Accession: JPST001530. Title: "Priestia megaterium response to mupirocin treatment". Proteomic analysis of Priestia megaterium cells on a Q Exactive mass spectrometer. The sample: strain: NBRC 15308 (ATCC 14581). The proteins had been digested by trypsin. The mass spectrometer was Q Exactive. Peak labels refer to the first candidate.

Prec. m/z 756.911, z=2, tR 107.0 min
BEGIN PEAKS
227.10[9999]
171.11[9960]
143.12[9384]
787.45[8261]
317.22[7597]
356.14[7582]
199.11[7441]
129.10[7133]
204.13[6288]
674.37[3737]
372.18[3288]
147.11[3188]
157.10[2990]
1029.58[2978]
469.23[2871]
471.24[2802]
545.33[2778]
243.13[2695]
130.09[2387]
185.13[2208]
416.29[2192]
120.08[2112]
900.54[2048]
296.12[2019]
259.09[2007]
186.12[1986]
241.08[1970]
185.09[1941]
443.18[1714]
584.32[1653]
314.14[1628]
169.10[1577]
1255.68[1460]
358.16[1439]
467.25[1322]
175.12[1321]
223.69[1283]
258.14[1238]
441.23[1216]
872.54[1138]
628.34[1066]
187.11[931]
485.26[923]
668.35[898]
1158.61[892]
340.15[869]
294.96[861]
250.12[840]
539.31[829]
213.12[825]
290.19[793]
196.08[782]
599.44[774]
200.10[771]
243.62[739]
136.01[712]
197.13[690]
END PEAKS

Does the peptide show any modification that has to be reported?
No.

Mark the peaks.
m/z 147.11: y1+
m/z 204.13: y2+
m/z 317.22: y3+
m/z 416.29: y4+
m/z 545.33: y5+
m/z 674.37: y6+
m/z 787.45: y7+
m/z 900.54: y8+
m/z 1029.58: y9+
m/z 1158.61: y10+
m/z 1255.68: y11+
m/z 628.34: y11++
m/z 171.11: b2+
m/z 258.14: b3+
m/z 129.10: y1-H2O+
m/z 130.09: y1-NH3+
m/z 186.12: y2-H2O+
m/z 187.11: y2-NH3+
m/z 143.12: a2+
m/z 157.10: internal-SP-CO
m/z 185.09: internal-SP
m/z 199.11: internal-PE-CO
m/z 227.10: internal-PE
m/z 241.08: internal-EE-H2O
m/z 243.13: internal-EI
m/z 259.09: internal-EE
m/z 296.12: internal-SPE-H2O
m/z 314.14: internal-SPE
m/z 340.15: internal-EEV-H2O
m/z 356.14: internal-PEE
m/z 358.16: internal-EEV
m/z 372.18: internal-EEI
m/z 469.23: internal-PEEI
m/z 471.24: internal-LEEV
m/z 485.26: internal-EEIL

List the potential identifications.
  GLSPEEILEEVLGK, probability 99%

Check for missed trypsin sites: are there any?
The peptide contains none.

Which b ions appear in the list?
b2 and b3.

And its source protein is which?
33 kDa chaperonin (hslO, A0A0B6AGH7), residues 209 to 222.